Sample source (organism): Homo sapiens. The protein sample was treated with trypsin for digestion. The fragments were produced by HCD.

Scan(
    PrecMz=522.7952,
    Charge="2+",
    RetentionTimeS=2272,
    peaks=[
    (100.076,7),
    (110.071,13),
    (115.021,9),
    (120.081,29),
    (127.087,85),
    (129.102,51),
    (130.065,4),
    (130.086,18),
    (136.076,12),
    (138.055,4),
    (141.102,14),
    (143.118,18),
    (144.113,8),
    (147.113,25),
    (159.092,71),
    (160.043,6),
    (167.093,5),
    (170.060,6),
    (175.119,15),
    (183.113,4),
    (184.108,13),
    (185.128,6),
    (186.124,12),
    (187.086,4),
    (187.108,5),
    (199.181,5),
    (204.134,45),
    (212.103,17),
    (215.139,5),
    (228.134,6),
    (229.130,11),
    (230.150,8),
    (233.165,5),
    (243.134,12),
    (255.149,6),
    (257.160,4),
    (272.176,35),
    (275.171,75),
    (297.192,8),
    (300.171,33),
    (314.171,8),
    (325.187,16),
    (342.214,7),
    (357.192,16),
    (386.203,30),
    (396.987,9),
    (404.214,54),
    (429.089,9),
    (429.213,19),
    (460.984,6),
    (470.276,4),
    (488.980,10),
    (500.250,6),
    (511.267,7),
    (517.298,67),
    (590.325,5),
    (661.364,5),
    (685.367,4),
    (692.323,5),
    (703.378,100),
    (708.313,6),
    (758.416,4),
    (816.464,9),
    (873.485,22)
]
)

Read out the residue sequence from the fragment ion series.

The precursor at m/z 522.7952, charge 2+, has a neutral mass of 1043.576 Da.

y-ion ladder, read starting at the C-terminus, from H2O plus a proton (19.018):
y1 147.113: +128.095 = K
y2 204.134: +57.021 = G
y3 275.171: +71.037 = A
y4 404.214: +129.043 = E
y5 517.298: +113.084 = L/I
y6 703.378: +186.080 = W
y7 816.464: +113.086 = L/I
y8 873.485: +57.021 = G
The gap from the last y ion to the whole peptide (MH+) is 171.10, which corresponds to K with the terminal +43.01

b-ion series, N-terminus onward, starting at 1.007 (a proton):
b2 229.130: +228.123 = a gap that may be D + L/I, or E + V (this step gives no order)
b3 342.214: +113.084 = L/I

The peptide assignment is [Carbamyl]-KGIWLEAGK, for which the calculated mass is 1043.576 Da. The masses do not tell L from I, so that choice is not read from the ladders.

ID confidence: very strong, 99%
Peak identities:
129.102	y1-H2O
130.086	y1-NH3
144.113	a1
147.113	y1
159.092	imm. W
186.124	y2-H2O
187.108	y2-NH3
204.134	y2
212.103	b2-NH3
215.139	int LE-CO
229.130	b2
243.134	int LE
257.160	y3-H2O
272.176	int IW-CO
275.171	y3
300.171	int IW
314.171	int LEA
325.187	b3-NH3
342.214	b3
357.192	int GIW
386.203	y4-H2O
404.214	y4
429.213	int WLE
470.276	int GIWL
500.250	int WLEA
511.267	b4-NH3
517.298	y5
685.367	y6-H2O
703.378	y6
816.464	y7
873.485	y8